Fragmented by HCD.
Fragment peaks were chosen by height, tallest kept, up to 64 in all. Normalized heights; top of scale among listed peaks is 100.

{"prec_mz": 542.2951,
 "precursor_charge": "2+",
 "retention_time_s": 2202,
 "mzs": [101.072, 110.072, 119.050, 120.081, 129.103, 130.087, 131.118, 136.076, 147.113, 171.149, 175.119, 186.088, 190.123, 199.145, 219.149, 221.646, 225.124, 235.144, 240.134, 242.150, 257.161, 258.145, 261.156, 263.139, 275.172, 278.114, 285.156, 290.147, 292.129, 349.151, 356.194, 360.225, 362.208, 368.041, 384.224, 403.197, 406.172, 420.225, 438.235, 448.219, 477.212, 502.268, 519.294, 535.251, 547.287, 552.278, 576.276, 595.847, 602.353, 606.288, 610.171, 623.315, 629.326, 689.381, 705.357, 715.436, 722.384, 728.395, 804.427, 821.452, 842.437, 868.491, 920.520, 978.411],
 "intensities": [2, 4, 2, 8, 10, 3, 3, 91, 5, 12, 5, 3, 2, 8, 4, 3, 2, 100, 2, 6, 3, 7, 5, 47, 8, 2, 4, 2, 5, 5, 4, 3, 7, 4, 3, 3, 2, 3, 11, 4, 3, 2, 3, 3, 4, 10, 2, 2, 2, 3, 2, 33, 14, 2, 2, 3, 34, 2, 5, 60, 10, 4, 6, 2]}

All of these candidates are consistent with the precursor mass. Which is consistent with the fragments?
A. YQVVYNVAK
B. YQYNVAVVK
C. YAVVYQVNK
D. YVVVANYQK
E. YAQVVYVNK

The peptide is YVVVANYQK (D). b and y ions with a match: 3 for A, 3 for B, 4 for C, 10 for D and 4 for E.

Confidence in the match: very strong, 99%
Ion assignments:
- immonium Q, 101.07
- y1-H2O, 129.10
- y1-NH3, 130.09
- immonium Y, 136.08
- y1, 147.11
- internal VV-CO, 171.15
- internal AN, 186.09
- internal VV, 199.15
- a2, 235.14
- y2-H2O, 257.16
- y2-NH3, 258.15
- b2, 263.14
- y2, 275.17
- internal NY, 278.11
- internal VAN, 285.16
- internal YQ, 292.13
- internal ANY, 349.15
- b3, 362.21
- internal VVAN, 384.22
- internal NYQ, 406.17
- y3-H2O, 420.23
- y3, 438.24
- internal VANY, 448.22
- internal ANYQ, 477.21
- y4-NH3, 535.25
- y4, 552.28
- y5-NH3, 606.29
- y5, 623.32
- b6-NH3, 629.33
- y6-NH3, 705.36
- y6, 722.38
- y7-NH3, 804.43
- y7, 821.45
- y8, 920.52